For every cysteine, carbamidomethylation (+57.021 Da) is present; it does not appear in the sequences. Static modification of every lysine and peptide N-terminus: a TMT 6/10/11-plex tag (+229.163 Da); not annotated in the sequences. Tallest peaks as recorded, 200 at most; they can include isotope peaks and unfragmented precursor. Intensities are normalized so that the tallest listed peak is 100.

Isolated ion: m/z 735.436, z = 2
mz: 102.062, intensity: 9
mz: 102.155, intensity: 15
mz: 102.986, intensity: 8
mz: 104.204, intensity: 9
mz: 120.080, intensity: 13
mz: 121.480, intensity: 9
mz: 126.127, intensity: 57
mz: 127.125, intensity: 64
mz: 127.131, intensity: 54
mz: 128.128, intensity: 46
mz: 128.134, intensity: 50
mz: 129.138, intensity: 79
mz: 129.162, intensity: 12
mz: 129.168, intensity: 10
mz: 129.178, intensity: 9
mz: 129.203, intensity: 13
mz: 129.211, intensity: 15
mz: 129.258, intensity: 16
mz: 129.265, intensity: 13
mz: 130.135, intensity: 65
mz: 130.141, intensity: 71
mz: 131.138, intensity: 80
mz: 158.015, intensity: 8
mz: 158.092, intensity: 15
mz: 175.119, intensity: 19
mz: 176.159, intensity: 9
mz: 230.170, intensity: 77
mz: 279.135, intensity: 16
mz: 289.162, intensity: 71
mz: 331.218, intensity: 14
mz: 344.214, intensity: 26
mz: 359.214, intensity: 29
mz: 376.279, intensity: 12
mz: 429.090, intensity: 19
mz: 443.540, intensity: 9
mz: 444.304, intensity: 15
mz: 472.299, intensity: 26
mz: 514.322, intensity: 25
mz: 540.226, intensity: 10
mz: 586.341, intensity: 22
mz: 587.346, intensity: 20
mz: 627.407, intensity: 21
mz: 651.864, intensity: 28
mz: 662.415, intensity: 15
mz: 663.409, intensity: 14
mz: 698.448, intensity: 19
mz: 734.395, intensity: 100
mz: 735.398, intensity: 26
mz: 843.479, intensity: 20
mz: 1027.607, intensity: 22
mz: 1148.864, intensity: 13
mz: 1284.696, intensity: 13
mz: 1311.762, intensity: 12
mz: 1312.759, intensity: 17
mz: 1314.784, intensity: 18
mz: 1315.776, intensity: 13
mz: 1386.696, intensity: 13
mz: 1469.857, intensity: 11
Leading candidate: NVALALAALDGGR
Confidence in the match: 0.99
Other contenders: none close
Calculated monoisotopic mass: 1468.8565 Da; Explained intensity: 58%; Organism: Rattus norvegicus; Measured neutral mass: 1468.857 Da; Order taken from the database: L6-D10
Peaks accounted for: reporter ion = 126.127, reporter ion = 127.125, reporter ion = 127.131, reporter ion = 128.128, reporter ion = 128.134, reporter ion = 129.138, reporter ion = 130.135, reporter ion = 130.141, reporter ion = 131.138, y_1-NH3 = 158.092, y_1 = 175.119, cleaved tag = 230.170, y_3 = 289.162, b_1 = 344.214, b_3 = 514.322, b_4 = 627.407, b_5 = 698.448, y_9 = 843.479, y_11 = 1027.607

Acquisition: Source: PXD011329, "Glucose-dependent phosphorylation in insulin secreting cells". The sample derives from Rattus norvegicus. Experimental condition: strain: INS-1E; material: cell lysate; medium: Krebs-Ringer bicarbonate HEPES buffer; multiplexed conditions: high glucose 16.7 mM and low glucose 2.5 mM at 5, 30 and 60 min. Protein digestion was performed with trypsin. Instrument: LTQ Orbitrap Elite.